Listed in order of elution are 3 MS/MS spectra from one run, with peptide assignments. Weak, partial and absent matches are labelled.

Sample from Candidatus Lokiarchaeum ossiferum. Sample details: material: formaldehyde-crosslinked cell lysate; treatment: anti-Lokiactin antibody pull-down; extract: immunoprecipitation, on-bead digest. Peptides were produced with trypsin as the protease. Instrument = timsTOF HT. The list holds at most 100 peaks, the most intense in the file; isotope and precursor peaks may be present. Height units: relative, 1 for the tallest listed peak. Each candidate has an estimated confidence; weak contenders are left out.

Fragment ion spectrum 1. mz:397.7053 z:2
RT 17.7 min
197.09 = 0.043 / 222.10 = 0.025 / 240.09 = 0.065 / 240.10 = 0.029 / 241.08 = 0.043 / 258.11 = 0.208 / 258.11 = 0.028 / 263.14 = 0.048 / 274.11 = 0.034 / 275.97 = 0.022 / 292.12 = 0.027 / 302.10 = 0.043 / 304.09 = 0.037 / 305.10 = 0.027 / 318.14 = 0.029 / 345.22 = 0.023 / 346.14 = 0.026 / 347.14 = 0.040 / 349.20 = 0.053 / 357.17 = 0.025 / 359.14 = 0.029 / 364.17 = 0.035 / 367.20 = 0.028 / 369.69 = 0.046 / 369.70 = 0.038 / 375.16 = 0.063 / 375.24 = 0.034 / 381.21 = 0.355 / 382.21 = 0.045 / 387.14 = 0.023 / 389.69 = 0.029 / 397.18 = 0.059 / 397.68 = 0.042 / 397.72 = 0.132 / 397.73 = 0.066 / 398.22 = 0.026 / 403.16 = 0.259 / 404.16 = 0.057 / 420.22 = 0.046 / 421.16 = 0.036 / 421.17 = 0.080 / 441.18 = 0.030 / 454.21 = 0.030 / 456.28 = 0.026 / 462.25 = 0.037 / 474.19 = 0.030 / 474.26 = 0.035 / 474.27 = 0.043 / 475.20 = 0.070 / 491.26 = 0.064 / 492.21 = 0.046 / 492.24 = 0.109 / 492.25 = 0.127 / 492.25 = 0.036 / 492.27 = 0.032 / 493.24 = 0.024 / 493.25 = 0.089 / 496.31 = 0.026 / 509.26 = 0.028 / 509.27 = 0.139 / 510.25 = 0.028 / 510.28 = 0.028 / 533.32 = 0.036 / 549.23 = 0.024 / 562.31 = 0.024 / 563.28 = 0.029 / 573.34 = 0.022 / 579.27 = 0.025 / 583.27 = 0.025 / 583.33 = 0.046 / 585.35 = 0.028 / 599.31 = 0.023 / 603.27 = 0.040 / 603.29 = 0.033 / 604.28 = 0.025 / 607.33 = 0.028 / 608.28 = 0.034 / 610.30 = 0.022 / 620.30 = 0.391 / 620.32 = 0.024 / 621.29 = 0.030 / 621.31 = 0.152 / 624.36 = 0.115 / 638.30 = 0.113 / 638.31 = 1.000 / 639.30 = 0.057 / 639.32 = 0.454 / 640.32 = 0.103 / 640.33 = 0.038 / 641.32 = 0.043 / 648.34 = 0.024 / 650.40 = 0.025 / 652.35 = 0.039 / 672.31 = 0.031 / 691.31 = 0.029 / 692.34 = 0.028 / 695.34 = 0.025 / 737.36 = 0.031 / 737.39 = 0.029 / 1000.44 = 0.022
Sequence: GVEQYAK, probability 90%
Monoisotopic mass: 793.3970 Da
Annotated peaks: internal VEQ 357.17, y3 381.21, y3 isotope 382.21, internal EQY-H2O 403.16, internal EQY-H2O isotope 404.16, internal EQY 421.17, y4-H2O 491.26, internal EQYA 492.21, y4-NH3 492.25, y4 509.27, y5-H2O 620.30, y5-NH3 621.29, y5-H2O isotope 621.31, y5 638.31, y5 isotope 639.32, y5 2nd isotope 640.32, y5 2nd isotope 640.33, y5 3rd isotope 641.32, y6 737.39

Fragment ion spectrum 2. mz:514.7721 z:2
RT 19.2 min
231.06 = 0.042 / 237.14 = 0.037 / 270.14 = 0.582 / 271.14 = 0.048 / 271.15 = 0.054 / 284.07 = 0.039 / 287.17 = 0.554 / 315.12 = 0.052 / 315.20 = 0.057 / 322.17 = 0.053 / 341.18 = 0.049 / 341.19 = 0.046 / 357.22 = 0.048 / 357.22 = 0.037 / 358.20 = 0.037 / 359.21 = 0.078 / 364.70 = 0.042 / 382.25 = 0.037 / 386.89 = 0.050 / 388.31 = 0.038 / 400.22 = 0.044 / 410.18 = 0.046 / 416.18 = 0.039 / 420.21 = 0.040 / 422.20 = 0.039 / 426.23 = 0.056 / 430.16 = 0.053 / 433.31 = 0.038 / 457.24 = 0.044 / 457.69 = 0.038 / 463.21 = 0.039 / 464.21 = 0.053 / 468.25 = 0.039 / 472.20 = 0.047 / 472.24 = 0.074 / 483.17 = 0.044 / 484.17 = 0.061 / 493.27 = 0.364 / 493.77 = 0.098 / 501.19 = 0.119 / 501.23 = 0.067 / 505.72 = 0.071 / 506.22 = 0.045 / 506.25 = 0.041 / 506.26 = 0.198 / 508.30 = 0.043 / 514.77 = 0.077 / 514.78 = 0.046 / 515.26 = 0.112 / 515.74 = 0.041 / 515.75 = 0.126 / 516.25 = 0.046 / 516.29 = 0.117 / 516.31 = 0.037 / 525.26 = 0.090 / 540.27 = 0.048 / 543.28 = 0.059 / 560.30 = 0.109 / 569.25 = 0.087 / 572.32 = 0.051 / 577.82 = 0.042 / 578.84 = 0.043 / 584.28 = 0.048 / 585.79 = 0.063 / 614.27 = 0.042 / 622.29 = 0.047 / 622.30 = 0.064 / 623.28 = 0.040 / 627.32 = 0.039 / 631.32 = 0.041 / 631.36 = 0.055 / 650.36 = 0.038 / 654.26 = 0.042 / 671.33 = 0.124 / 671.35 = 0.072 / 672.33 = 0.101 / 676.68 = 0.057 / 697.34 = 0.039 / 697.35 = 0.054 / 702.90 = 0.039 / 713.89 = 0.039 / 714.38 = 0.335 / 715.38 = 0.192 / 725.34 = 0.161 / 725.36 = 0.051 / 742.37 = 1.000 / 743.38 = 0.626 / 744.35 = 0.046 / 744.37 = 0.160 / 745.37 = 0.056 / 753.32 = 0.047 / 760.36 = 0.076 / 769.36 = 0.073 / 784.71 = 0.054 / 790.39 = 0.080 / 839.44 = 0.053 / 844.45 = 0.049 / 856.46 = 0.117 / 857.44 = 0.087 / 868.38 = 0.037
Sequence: not identified

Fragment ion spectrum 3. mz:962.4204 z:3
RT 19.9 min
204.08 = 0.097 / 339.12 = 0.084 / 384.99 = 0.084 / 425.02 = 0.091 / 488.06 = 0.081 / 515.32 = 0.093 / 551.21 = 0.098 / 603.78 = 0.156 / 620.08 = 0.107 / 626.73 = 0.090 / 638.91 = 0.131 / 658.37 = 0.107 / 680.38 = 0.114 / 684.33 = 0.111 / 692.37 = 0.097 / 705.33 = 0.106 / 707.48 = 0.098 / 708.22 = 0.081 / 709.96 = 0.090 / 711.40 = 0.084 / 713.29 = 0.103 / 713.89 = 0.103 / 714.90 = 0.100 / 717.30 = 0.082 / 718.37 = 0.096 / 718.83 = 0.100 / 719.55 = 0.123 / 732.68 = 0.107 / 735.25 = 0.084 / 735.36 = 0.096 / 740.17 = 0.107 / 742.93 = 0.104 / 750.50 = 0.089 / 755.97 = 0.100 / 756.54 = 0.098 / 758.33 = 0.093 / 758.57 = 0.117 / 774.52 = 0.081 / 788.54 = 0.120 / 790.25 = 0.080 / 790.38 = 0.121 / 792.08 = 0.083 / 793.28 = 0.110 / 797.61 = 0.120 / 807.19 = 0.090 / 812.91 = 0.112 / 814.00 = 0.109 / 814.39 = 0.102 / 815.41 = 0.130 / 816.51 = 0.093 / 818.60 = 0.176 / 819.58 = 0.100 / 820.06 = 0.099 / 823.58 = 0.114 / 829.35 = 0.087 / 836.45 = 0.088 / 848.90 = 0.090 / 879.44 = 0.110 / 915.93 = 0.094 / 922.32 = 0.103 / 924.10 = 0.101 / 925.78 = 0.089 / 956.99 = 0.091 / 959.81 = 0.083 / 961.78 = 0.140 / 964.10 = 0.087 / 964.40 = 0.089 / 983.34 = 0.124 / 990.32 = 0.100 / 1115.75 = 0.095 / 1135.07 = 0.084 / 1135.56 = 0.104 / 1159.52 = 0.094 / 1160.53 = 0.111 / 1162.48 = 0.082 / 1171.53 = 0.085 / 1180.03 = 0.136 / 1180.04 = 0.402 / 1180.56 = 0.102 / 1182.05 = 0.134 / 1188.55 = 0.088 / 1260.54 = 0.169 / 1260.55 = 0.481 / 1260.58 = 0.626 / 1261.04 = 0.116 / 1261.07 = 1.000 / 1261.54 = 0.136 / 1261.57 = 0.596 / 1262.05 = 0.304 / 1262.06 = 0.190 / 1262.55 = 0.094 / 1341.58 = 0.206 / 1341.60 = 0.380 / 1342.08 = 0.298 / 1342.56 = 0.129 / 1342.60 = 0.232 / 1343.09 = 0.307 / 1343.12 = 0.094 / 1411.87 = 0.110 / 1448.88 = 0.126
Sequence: unidentified